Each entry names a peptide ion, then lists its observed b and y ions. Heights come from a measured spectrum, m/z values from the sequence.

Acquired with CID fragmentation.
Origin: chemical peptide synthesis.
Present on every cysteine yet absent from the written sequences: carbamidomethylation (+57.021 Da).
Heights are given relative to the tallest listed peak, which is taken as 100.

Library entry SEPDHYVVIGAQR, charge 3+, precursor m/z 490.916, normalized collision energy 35
• mz:217.082, h:12, assignment:b2
• mz:272.664, h:11, assignment:y5²⁺
• mz:303.178, h:1, assignment:y2
• mz:322.198, h:3, assignment:y6²⁺
• mz:374.215, h:7, assignment:y3
• mz:414.680, h:8, assignment:b7²⁺
• mz:431.236, h:39, assignment:y4
• mz:464.214, h:26, assignment:b8²⁺
• mz:520.756, h:30, assignment:b9²⁺
• mz:521.793, h:5, assignment:y9²⁺
• mz:544.320, h:15, assignment:y5
• mz:549.267, h:8, assignment:b10²⁺
• mz:584.785, h:2, assignment:b11²⁺
• mz:627.833, h:100, assignment:y11²⁺
• mz:643.389, h:6, assignment:y6
• mz:828.352, h:5, assignment:b7
• mz:927.421, h:12, assignment:b8

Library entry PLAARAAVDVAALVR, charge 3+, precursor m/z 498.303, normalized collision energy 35
• mz:175.119, h:2, assignment:y1
• mz:211.144, h:7, assignment:b2
• mz:255.163, h:1, assignment:b5²⁺
• mz:274.187, h:3, assignment:y2
• mz:282.181, h:2, assignment:b3
• mz:314.711, h:2, assignment:y6²⁺
• mz:326.200, h:5, assignment:b7²⁺
• mz:372.224, h:2, assignment:y7²⁺
• mz:375.735, h:8, assignment:b8²⁺
• mz:387.271, h:8, assignment:y3
• mz:433.248, h:26, assignment:b9²⁺
• mz:458.309, h:19, assignment:y4
• mz:482.782, h:19, assignment:b10²⁺
• mz:492.795, h:5, assignment:y10²⁺
• mz:518.301, h:9, assignment:b11²⁺
• mz:529.346, h:26, assignment:y5
• mz:553.819, h:5, assignment:b12²⁺
• mz:570.846, h:2, assignment:y11²⁺
• mz:580.357, h:2, assignment:b6
• mz:606.365, h:7, assignment:y12²⁺
• mz:610.362, h:2, assignment:b13²⁺
• mz:628.414, h:8, assignment:y6
• mz:641.883, h:100, assignment:y13²⁺
• mz:651.394, h:4, assignment:b7
• mz:698.425, h:26, assignment:y14²⁺
• mz:743.441, h:8, assignment:y7
• mz:750.462, h:4, assignment:b8
• mz:842.509, h:1, assignment:y8
• mz:865.489, h:7, assignment:b9
• mz:964.557, h:1, assignment:b10

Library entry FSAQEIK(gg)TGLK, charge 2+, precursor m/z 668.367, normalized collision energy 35
• mz:235.108, h:10, assignment:b2
• mz:260.197, h:6, assignment:y2
• mz:306.145, h:3, assignment:b3
• mz:317.218, h:20, assignment:y3
• mz:387.248, h:2, assignment:y6²⁺
• mz:418.266, h:68, assignment:y4
• mz:434.203, h:13, assignment:b4
• mz:451.769, h:1, assignment:y7²⁺
• mz:510.261, h:2, assignment:b8²⁺
• mz:515.798, h:15, assignment:y8²⁺
• mz:538.772, h:2, assignment:b9²⁺
• mz:551.317, h:100, assignment:y9²⁺
• mz:563.246, h:21, assignment:b5
• mz:594.833, h:42, assignment:y10²⁺
• mz:660.404, h:92, assignment:y5
• mz:676.330, h:9, assignment:b6
• mz:773.488, h:94, assignment:y6
• mz:902.531, h:98, assignment:y7
• mz:918.468, h:31, assignment:b7
• mz:1019.516, h:13, assignment:b8
• mz:1030.589, h:33, assignment:y8
• mz:1076.537, h:6, assignment:b9
• mz:1101.626, h:19, assignment:y9
• mz:1188.658, h:3, assignment:y10
• mz:1189.621, h:23, assignment:b10

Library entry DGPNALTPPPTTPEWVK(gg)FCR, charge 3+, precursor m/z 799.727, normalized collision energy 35
• mz:335.150, h:1, assignment:y2
• mz:412.216, h:1, assignment:y5²⁺
• mz:455.188, h:7, assignment:b5
• mz:482.218, h:3, assignment:y3
• mz:505.255, h:6, assignment:y6²⁺
• mz:568.273, h:12, assignment:b6
• mz:618.303, h:10, assignment:y8²⁺
• mz:669.320, h:29, assignment:b7
• mz:719.351, h:2, assignment:y10²⁺
• mz:724.356, h:5, assignment:y4
• mz:766.373, h:4, assignment:b8
• mz:767.877, h:6, assignment:y11²⁺
• mz:816.404, h:10, assignment:y12²⁺
• mz:823.424, h:3, assignment:y5
• mz:864.930, h:100, assignment:y13²⁺
• mz:915.454, h:49, assignment:y14²⁺
• mz:958.481, h:1, assignment:b17²⁺
• mz:960.479, h:1, assignment:b10
• mz:971.996, h:28, assignment:y15²⁺
• mz:1007.514, h:8, assignment:y16²⁺
• mz:1009.504, h:3, assignment:y6
• mz:1061.526, h:3, assignment:b11
• mz:1064.536, h:2, assignment:y17²⁺
• mz:1113.062, h:1, assignment:y18²⁺
• mz:1162.574, h:2, assignment:b12
• mz:1235.599, h:2, assignment:y8

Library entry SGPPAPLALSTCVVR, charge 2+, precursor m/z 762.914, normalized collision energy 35
• mz:242.114, h:1, assignment:b3
• mz:339.166, h:2, assignment:b4
• mz:373.256, h:2, assignment:y3
• mz:410.203, h:14, assignment:b5
• mz:417.729, h:1, assignment:y7²⁺
• mz:507.256, h:2, assignment:b6
• mz:533.286, h:3, assignment:y4
• mz:558.316, h:3, assignment:y10²⁺
• mz:620.340, h:6, assignment:b7
• mz:634.334, h:8, assignment:y5
• mz:642.361, h:3, assignment:y12²⁺
• mz:691.377, h:100, assignment:b8
• mz:719.398, h:5, assignment:y14²⁺
• mz:721.366, h:14, assignment:y6
• mz:804.461, h:7, assignment:b9
• mz:834.450, h:8, assignment:y7
• mz:891.493, h:4, assignment:b10
• mz:905.487, h:7, assignment:y8
• mz:992.541, h:2, assignment:b11
• mz:1018.571, h:3, assignment:y9
• mz:1115.624, h:46, assignment:y10
• mz:1152.572, h:2, assignment:b12
• mz:1186.661, h:2, assignment:y11
• mz:1251.640, h:2, assignment:b13
• mz:1283.714, h:9, assignment:y12
• mz:1350.709, h:5, assignment:b14

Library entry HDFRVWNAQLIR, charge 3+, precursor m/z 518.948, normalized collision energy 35
• mz:175.119, h:4, assignment:y1
• mz:253.093, h:10, assignment:b2
• mz:278.635, h:3, assignment:b4²⁺
• mz:288.203, h:1, assignment:y2
• mz:401.287, h:4, assignment:y3
• mz:421.209, h:4, assignment:b6²⁺
• mz:478.230, h:9, assignment:b7²⁺
• mz:500.290, h:3, assignment:y8²⁺
• mz:513.749, h:31, assignment:b8²⁺
• mz:529.346, h:5, assignment:y4
• mz:577.778, h:15, assignment:b9²⁺
• mz:600.383, h:7, assignment:y5
• mz:634.320, h:14, assignment:b10²⁺
• mz:651.875, h:88, assignment:y10²⁺
• mz:655.331, h:1, assignment:b5
• mz:690.862, h:4, assignment:b11²⁺
• mz:709.389, h:100, assignment:y11²⁺
• mz:714.426, h:9, assignment:y6
• mz:900.505, h:2, assignment:y7

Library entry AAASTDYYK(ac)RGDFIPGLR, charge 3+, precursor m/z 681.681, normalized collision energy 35
• mz:214.119, h:5, assignment:b3
• mz:221.642, h:2, assignment:y4²⁺
• mz:301.151, h:4, assignment:b4
• mz:345.224, h:1, assignment:y3
• mz:402.198, h:3, assignment:b5
• mz:437.743, h:1, assignment:y8²⁺
• mz:442.277, h:77, assignment:y4
• mz:515.793, h:29, assignment:y9²⁺
• mz:517.225, h:6, assignment:b6
• mz:555.361, h:17, assignment:y5
• mz:585.283, h:12, assignment:b10²⁺
• mz:600.846, h:17, assignment:y10²⁺
• mz:613.794, h:5, assignment:b11²⁺
• mz:671.307, h:38, assignment:b12²⁺
• mz:702.430, h:27, assignment:y6
• mz:744.841, h:36, assignment:b13²⁺
• mz:763.909, h:35, assignment:y12²⁺
• mz:801.383, h:47, assignment:b14²⁺
• mz:817.457, h:7, assignment:y7
• mz:821.423, h:68, assignment:y13²⁺
• mz:843.352, h:5, assignment:b8
• mz:849.910, h:2, assignment:b15²⁺
• mz:871.947, h:73, assignment:y14²⁺
• mz:874.478, h:12, assignment:y8
• mz:878.420, h:3, assignment:b16²⁺
• mz:915.463, h:66, assignment:y15²⁺
• mz:934.963, h:3, assignment:b17²⁺
• mz:950.981, h:100, assignment:y16²⁺
• mz:986.500, h:2, assignment:y17²⁺
• mz:1013.457, h:6, assignment:b9

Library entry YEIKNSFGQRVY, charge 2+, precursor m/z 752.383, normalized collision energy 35
• mz:293.113, h:24, assignment:b2
• mz:406.197, h:6, assignment:b3
• mz:437.251, h:10, assignment:y3
• mz:470.232, h:1, assignment:b8²⁺
• mz:485.741, h:2, assignment:y8²⁺
• mz:534.292, h:5, assignment:b4
• mz:549.788, h:31, assignment:y9²⁺
• mz:565.309, h:6, assignment:y4
• mz:606.330, h:86, assignment:y10²⁺
• mz:612.312, h:34, assignment:b10²⁺
• mz:622.331, h:28, assignment:y5
• mz:648.335, h:46, assignment:b5
• mz:661.846, h:83, assignment:b11²⁺
• mz:670.852, h:17, assignment:y11²⁺
• mz:735.367, h:10, assignment:b6
• mz:769.399, h:21, assignment:y6
• mz:856.431, h:40, assignment:y7
• mz:882.436, h:6, assignment:b7
• mz:939.457, h:2, assignment:b8
• mz:970.474, h:100, assignment:y8
• mz:1067.516, h:4, assignment:b9
• mz:1098.569, h:24, assignment:y9
• mz:1211.653, h:8, assignment:y10
• mz:1223.617, h:3, assignment:b10